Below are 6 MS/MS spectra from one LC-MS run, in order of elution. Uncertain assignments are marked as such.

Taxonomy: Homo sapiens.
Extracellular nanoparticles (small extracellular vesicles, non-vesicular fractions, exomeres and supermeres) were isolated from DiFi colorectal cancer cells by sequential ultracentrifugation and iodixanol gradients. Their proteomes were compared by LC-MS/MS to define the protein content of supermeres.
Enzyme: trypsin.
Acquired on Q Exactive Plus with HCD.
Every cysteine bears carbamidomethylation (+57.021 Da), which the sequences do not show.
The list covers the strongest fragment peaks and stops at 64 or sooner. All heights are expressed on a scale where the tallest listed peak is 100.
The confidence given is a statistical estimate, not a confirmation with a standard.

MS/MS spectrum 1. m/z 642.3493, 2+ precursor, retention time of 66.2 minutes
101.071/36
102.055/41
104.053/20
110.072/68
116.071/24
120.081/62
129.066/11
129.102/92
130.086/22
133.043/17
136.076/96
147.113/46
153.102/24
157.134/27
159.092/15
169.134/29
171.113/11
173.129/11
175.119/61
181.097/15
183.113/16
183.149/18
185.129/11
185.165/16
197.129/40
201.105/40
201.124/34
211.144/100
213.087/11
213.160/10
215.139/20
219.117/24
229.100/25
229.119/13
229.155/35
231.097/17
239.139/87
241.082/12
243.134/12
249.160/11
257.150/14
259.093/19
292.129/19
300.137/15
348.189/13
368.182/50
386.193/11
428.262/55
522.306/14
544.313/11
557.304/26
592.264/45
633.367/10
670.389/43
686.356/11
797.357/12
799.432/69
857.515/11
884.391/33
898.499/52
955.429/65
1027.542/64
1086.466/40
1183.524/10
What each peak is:
y_1 +R	175.119
y_4 +PGV	428.262
y_5 +E	557.304
y_6 +I	670.389
y_7 +E	799.432
y_8 +V	898.499
y_9 +E	1027.542
b_2 +(+42.01)-TL	257.150
b_3 +E	386.193
b_2-18	239.139
b_3-18	368.182
a_1	116.071
a_2	229.155
immonium E	102.055
Top hit: (+42.01)-TLEVEIEPGVR
Match probability: 0.75
Neutral mass: 1282.684 Da

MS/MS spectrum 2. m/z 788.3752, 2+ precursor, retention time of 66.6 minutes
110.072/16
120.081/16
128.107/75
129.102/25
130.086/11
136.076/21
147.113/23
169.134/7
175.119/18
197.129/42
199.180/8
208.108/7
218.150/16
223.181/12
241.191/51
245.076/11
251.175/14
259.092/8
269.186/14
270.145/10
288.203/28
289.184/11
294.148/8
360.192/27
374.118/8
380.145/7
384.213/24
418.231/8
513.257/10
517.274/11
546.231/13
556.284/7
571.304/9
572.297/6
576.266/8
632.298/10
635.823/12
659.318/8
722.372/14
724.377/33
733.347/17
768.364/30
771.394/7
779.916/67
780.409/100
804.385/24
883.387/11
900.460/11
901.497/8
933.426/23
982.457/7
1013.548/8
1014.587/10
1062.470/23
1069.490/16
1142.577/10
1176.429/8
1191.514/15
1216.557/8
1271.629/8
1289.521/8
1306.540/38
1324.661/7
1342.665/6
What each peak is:
y_1 +K	147.113
y_5	556.284
y_7 +PD	768.364
y_8 +D	883.387
y_9 +V	982.457
y_10 +S	1069.490
y_11 +F	1216.557
b_2 +(+26.02)-LG	197.129
b_3 +Y	360.192
y_1-18	129.102
y_1-17	130.086
a_2	169.134
immonium H	110.072
immonium F	120.081
immonium Y	136.076
Top hit: (+26.02)-LGYFSVDPDSHQGK
Match probability: 0.85
Share of listed intensity explained: 24% | Species: Homo sapiens | Neutral mass: 1574.736 Da

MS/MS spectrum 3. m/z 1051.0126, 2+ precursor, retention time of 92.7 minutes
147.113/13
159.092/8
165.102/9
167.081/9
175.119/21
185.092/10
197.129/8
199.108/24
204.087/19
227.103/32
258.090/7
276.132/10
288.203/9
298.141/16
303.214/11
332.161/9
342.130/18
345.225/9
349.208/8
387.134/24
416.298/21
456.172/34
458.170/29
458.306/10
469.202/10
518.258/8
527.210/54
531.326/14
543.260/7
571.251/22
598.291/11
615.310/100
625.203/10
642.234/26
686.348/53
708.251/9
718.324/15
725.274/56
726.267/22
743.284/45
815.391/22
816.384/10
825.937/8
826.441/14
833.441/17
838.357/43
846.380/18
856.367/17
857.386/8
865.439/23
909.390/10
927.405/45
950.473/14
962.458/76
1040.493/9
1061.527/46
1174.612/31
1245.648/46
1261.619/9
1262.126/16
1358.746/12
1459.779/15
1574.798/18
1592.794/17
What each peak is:
y_1 +K	147.113
y_4 +NQE	518.258
y_5 +P	615.310
y_6 +A	686.348
y_7 +E	815.391
y_8 +F	962.458
y_9 +V	1061.527
y_10 +L	1174.612
y_11 +A	1245.648
y_13 +TL	1459.779
y_14 +D	1574.798
b_2 +(+26.02)-AE	227.103
b_3 +D	342.130
b_4 +N	456.172
b_5 +A	527.210
b_6 +D	642.234
b_7 +T	743.284
b_8 +L	856.367
b_9 +A	927.405
b_10 +L	1040.493
b_7-18	725.274
b_8-18	838.357
b_9-18	909.390
a_2	199.108
internal EAP	298.141
internal PNQE	469.202
Top hit: (+26.02)-AEDNADTLALVFEAPNQEK
Match probability: 0.85
Share of listed intensity explained: 63% | Species: Homo sapiens | Neutral mass: 2100.011 Da

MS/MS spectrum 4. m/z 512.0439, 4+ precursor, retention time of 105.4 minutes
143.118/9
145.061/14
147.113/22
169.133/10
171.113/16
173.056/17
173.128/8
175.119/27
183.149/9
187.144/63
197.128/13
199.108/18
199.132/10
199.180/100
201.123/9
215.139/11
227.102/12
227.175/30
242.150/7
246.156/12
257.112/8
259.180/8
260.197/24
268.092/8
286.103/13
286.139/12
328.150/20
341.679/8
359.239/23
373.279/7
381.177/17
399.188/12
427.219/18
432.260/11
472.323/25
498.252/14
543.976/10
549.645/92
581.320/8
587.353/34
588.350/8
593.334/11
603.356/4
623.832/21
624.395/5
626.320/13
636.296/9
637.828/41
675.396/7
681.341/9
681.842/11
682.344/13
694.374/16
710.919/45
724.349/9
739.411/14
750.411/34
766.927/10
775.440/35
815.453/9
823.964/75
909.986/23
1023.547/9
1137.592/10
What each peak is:
y_1 +K	147.113
y_2 +L	260.197
y_3 +I	373.279
y_3^2	187.144
y_6 +N(+0.98)NH	739.411
y_11^2	675.396
y_12^2 +A	710.919
y_13^2 +E	775.440
y_14^2 +P	823.964
y_14^3	549.645
y_16^2 +GD	909.986
b_2 +IL	227.175
y_13-17^2	766.927
y_14-17^2	815.453
a_2	199.180
internal LG-28	143.118
internal GD-28	145.061
internal LG	171.113
internal GD	173.056
internal PE-28	199.108
internal PE	227.102
internal LGD	286.139
Top hit: ILGDPEALRDLLN(+0.98)NHILK
Match probability: 0.50
Alternative assignments: ILGDPEALRDLLNN(+0.98)HILK [0.45]
Species: Homo sapiens | Neutral mass: 2044.146 Da

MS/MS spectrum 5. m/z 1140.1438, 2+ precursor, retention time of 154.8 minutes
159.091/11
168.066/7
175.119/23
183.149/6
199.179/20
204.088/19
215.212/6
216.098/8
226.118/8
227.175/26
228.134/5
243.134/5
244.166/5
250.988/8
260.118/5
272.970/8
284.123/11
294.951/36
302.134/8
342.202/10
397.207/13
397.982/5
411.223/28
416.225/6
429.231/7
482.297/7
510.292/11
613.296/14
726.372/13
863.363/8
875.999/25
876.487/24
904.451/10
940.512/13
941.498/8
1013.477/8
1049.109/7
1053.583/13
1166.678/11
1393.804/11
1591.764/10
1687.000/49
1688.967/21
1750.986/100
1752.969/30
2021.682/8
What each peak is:
y_1 +R	175.119
y_5	613.296
y_6 +L	726.372
y_8 +TL	940.512
y_9 +L	1053.583
y_10 +L	1166.678
y_12 +NL	1393.804
y_15 +PLM(+15.99)	1750.986
y_15^2	875.999
b_2 +LI	227.175
b_3 +D	342.202
b_4 +S	429.231
b_4-18	411.223
b_5-18	510.292
a_2	199.179
internal NL	228.134
internal DSV-18	284.123
internal DSV	302.134
Top hit: LIDSVPLM(+15.99)NLLLTLLSTSYR picked at isotope +1
Match probability: 0.99
Share of listed intensity explained: 51% | Species: Homo sapiens | Neutral mass: 2278.273 Da (M+1 peak)

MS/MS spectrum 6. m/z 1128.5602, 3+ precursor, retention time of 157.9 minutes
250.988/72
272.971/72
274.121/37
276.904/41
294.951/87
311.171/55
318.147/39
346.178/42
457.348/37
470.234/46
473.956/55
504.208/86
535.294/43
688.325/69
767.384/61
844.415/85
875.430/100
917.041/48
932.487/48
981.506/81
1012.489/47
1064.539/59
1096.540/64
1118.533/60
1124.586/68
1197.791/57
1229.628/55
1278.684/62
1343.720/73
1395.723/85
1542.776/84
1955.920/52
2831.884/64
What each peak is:
y_4	535.294
y_6 +TM	767.384
y_8 +TL	981.506
b_2 +CL	274.121
b_4 +TE	504.208
b_6 +IA	688.325
b_8 +GV	844.415
b_10-18	1012.489
internal LTM	346.178
Top hit: CLTEIAGVSVSQYEEQFVTLFTLTMM(+15.99)QLK picked at isotope +1
Match probability: 0.55
Alternative assignments: CLTEIAGVSVSQYEEQ(+0.98)FVTLFTLTMM(+15.99)QLK [0.15]; CLTEIAGVSVSQ(+0.98)YEEQFVTLFTLTMM(+15.99)QLK [0.10]; CLTEIAGVSVSQYEEQFVTLFTLTM(+15.99)MQLK picked at isotope +1 [0.05]
Species: Homo sapiens | Neutral mass: 3382.659 Da (M+1 peak)